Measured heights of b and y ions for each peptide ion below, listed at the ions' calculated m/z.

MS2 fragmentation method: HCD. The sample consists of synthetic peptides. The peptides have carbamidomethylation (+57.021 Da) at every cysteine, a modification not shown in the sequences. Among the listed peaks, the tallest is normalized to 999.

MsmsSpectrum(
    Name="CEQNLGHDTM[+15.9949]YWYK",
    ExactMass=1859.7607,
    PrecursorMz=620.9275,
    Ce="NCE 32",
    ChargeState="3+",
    masses=[147.11, 290.08, 310.18, 418.14, 420.18, 477.69, 496.26, 532.18, 580.25, 601.73, 608.76, 659.32, 665.30, 722.32, 786.35, 806.35, 850.87, 907.40, 1022.43, 1202.46, 1216.51],
    heights=[949, 819, 999, 260, 60, 60, 330, 120, 400, 80, 519, 170, 290, 380, 300, 80, 360, 260, 390, 70, 220],
    ion=["y1", "b2", "y2", "b3", "b7^2", "b8^2", "y3", "b4", "y8^2", "b10^2", "y9^2", "y4", "y10^2", "y11^2", "y12^2", "y5", "y13^2", "y6", "y7", "b10", "y9"]
)

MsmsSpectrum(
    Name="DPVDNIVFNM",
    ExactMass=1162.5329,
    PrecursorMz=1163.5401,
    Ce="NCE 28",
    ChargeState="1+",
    masses=[213.09, 264.10, 312.16, 411.17, 427.18, 510.24, 541.23, 654.31, 753.38, 900.45, 1014.49],
    heights=[20, 40, 180, 40, 140, 20, 460, 999, 500, 150, 50],
    ion=["b2", "y2", "b3", "y3", "b4", "y4", "b5", "b6", "b7", "b8", "b9"]
)

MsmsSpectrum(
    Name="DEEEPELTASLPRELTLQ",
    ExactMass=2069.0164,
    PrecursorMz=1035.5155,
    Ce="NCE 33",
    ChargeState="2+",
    masses=[147.08, 245.08, 260.16, 361.21, 374.12, 474.29, 503.16, 600.21, 729.26, 759.44, 784.44, 842.34, 856.49, 943.39, 969.57, 1014.43, 1056.60, 1127.64, 1228.69, 1341.77, 1470.82, 1567.87],
    heights=[529, 909, 280, 50, 629, 10, 290, 30, 70, 40, 110, 100, 999, 60, 240, 20, 430, 430, 480, 140, 20, 50],
    ion=["y1", "b2", "y2", "y3", "b3", "y4", "b4", "b5", "b6", "y6", "y14^2", "b7", "y7", "b8", "y8", "b9", "y9", "y10", "y11", "y12", "y13", "y14"]
)

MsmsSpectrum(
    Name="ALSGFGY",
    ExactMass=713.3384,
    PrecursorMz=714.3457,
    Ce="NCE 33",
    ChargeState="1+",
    masses=[182.08, 185.13, 239.10, 272.16, 329.18, 386.17, 476.25, 530.22, 533.27],
    heights=[490, 739, 999, 210, 290, 589, 200, 190, 90],
    ion=["y1", "b2", "y2", "b3", "b4", "y3", "b5", "y5", "b6"]
)

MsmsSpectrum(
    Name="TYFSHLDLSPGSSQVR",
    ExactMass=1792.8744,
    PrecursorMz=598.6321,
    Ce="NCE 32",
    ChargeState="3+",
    masses=[175.12, 265.12, 274.19, 365.70, 402.25, 409.21, 412.19, 432.70, 489.28, 576.31, 633.33, 636.28, 648.34, 691.85, 730.38, 749.36, 765.39, 817.42, 864.39, 930.50, 977.47, 1045.53, 1064.50, 1158.61],
    heights=[70, 130, 30, 999, 40, 50, 10, 30, 100, 210, 609, 50, 50, 20, 819, 70, 60, 100, 190, 30, 90, 50, 70, 30],
    ion=["y1", "b2", "y2", "y7^2", "y3", "y8^2", "b3", "b7^2", "y4", "y5", "y6", "b5", "y12^2", "y13^2", "y7", "b6", "y14^2", "y8", "b7", "y9", "b8", "y10", "b9", "y11"]
)

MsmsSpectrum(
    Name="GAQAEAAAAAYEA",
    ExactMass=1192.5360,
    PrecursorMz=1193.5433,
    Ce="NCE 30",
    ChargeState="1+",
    masses=[129.07, 257.12, 328.16, 453.20, 457.20, 528.24, 595.27, 599.28, 670.32, 741.35, 1104.50],
    heights=[50, 140, 240, 230, 370, 539, 50, 779, 999, 569, 40],
    ion=["b2", "b3", "b4", "y4", "b5", "b6", "y6", "b7", "b8", "b9", "b12"]
)

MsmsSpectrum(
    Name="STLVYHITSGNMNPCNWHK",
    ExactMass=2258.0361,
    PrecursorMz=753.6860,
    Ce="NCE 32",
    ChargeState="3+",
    masses=[147.11, 189.09, 302.17, 401.24, 421.19, 470.25, 478.21, 564.30, 584.29, 587.30, 652.82, 701.36, 723.31, 744.32, 814.45, 841.38, 848.38, 915.49, 929.91, 955.42, 979.44, 1002.53, 1035.99, 1059.55, 1086.46, 1173.59, 1257.53, 1304.63, 1344.56, 1418.67, 1445.60, 1558.69],
    heights=[100, 190, 150, 100, 430, 80, 40, 40, 120, 40, 40, 190, 20, 170, 210, 999, 60, 100, 30, 170, 30, 40, 20, 60, 40, 320, 20, 70, 30, 50, 60, 20],
    ion=["y1", "b2", "b3", "b4", "y6^2", "y3", "y7^2", "b5", "y4", "b11^2", "b12^2", "b6", "y12^2", "y5", "b7", "y6", "y14^2", "b8", "y15^2", "y7", "y16^2", "b9", "y17^2", "b10", "y8", "b11", "y10", "b12", "y11", "b13", "y12", "y13"]
)